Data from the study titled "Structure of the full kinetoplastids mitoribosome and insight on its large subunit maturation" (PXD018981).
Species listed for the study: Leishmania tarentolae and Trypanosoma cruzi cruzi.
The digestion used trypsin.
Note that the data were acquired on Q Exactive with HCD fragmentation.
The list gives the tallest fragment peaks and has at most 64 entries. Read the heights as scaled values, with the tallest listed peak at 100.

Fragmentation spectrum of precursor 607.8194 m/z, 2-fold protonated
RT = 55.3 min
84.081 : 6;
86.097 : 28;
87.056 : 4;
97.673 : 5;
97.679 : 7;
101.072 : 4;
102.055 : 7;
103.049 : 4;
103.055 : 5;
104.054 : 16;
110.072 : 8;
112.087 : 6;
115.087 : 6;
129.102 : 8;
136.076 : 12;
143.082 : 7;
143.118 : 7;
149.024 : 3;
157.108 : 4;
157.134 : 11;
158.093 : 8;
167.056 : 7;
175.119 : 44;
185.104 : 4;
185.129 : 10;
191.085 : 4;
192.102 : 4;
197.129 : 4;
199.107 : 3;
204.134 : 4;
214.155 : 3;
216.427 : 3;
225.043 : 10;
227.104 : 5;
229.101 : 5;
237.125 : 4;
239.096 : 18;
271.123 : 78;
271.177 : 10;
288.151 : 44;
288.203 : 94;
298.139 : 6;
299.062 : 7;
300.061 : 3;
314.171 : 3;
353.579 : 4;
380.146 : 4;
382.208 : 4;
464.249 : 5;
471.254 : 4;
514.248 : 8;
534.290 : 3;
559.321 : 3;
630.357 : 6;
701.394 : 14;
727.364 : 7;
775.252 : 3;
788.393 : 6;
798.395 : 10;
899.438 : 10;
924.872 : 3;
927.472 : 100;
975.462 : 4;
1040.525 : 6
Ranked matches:
- MRPEAAAAELR, probability 99%
Mods: none; Elemental formula: C50H87N17O16S; Calculated monoisotopic mass: 1213.6237 Da; Error: +0.4 ppm; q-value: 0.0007; From protein: Uncharacterized protein (LtaPh_3408100, A0A640KRK2); Observed mass: 1213.624 Da
Interpreted peaks: 288.20 -> y(2)+, 271.12 -> b(2)-NH3+, 175.12 -> y(1)+, 288.15 -> b(2)+, 86.10 -> imm(L/I), 104.05 -> imm(M), 701.39 -> y(7)+, 271.18 -> y(2)-NH3+, 798.40 -> b(8)+, 158.09 -> y(1)-NH3+, 514.25 -> b(4)+, 727.36 -> b(7)+, 143.08 -> internal AA, 102.06 -> imm(E), 112.09 -> imm(R-NH3), 630.36 -> y(6)+, 298.14 -> internal PEA, 1040.53 -> b(10)+, 115.09 -> internal AA-CO, 227.10 -> internal PE, 464.25 -> y(9)++, 471.25 -> y(4)-NH3+, 157.11 -> y(1)-H2O+, 559.32 -> y(5)+, 199.11 -> internal PE-CO, 314.17 -> internal AEL